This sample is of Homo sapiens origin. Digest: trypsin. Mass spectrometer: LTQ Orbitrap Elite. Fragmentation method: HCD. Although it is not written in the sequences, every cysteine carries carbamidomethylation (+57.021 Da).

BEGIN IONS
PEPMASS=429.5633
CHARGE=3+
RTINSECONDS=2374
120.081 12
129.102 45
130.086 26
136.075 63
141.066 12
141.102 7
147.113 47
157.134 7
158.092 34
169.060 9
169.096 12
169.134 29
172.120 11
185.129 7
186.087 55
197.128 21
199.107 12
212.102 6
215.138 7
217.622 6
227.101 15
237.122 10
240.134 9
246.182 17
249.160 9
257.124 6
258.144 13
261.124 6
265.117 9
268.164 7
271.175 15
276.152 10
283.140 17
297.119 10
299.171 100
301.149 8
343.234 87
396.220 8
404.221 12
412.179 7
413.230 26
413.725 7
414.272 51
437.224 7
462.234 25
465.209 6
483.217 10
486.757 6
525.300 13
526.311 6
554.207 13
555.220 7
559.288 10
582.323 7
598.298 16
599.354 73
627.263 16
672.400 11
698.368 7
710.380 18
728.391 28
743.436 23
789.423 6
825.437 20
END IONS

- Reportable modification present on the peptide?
  No modifications to list.

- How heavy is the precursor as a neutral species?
  The expression (m/z − 1.00728) × 3 evaluates to 1285.668 Da.

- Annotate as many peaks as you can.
  129.102 → y1-H2O
130.086 → y1-NH3
136.075 → Y immonium
141.102 → int(AP-CO)
147.113 → y1
157.134 → int(AL-CO)
158.092 → a2
169.060 → b2-NH3
169.096 → int(AP)
169.134 → int(PV-CO)
172.120 → y3 2+
185.129 → int(AL)
186.087 → b2
197.128 → int(PV)
199.107 → int(PE-CO)
227.101 → int(PE)
246.182 → y2
257.124 → int(GQA)
261.124 → int(YP)
268.164 → int(APV)
271.175 → a3
299.171 → b3
343.234 → y3
404.221 → y8-H2O 2+
413.230 → y8 2+
414.272 → y4
462.234 → b4
483.217 → int(PEGQA)
525.300 → y5-NH3
559.288 → b5
582.323 → y6-NH3
599.354 → y6
710.380 → y7-H2O
728.391 → y7
825.437 → y8

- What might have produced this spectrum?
  1. NALYPEGQAPVK [confident, 99%]